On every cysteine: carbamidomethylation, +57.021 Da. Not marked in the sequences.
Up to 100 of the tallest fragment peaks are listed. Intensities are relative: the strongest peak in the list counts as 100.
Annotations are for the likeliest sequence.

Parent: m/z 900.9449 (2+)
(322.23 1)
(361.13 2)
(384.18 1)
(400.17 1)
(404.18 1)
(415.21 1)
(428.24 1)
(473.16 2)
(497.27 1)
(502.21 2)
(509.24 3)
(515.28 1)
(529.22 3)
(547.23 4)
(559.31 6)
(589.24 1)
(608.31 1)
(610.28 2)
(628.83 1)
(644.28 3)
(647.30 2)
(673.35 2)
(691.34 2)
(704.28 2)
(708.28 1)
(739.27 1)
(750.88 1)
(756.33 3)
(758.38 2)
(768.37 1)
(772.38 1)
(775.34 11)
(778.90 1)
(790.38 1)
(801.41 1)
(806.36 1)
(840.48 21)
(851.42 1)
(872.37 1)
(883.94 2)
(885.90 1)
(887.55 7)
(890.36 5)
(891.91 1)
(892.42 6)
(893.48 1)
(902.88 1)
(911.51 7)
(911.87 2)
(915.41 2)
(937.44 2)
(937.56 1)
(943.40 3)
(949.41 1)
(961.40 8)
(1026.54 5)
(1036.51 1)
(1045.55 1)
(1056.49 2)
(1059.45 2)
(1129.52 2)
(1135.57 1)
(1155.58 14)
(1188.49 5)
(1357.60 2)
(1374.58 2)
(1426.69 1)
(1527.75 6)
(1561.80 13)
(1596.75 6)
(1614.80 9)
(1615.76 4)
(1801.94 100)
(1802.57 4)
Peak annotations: 559.31: y5, 840.48: y8 +PAL, 911.51: y9 +A, 1026.54: y10 +D, 1155.58: y11 +E, 1426.69: y14 +GDV, 1527.75: y15 +T, 1614.80: y16 +S, 547.23: b6, 775.34: b8 +VE, 890.36: b9 +D, 961.40: b10 +A, 1129.52: b12 +PA, 1357.60: b14 +LD, 1596.75: y16-H2O, 529.22: b6-H2O, 872.37: b9-H2O, 943.40: b10-H2O, 892.42: p-NH3++, 361.13: internal STGD
Peptide: SVSTGDVEDAPALDPLSK (very strong)
Chemical formula: C76H125N19O31 | Theoretical neutral mass: 1799.8789 Da | From protein: Rieske domain-containing protein (PDIGIT_LOCUS1594, A0A9W4U4B5) | Residues: 111-128 | Taxon: Periconia digitata | Measured neutral mass: 1799.875 Da | Cleavage: one end was not made by the enzyme | Order not fixed by the main ion series: S1-V2, G5-D6, P11-A12, P15-K18

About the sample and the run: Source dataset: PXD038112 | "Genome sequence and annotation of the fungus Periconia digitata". Origin (species): Periconia digitata. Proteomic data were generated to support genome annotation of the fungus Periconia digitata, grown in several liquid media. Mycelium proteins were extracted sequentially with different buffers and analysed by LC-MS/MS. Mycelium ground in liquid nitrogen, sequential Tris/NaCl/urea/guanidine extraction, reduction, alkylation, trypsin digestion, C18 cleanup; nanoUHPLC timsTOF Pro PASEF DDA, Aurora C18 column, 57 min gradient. Cleaved with trypsin. Instrument = timsTOF Pro.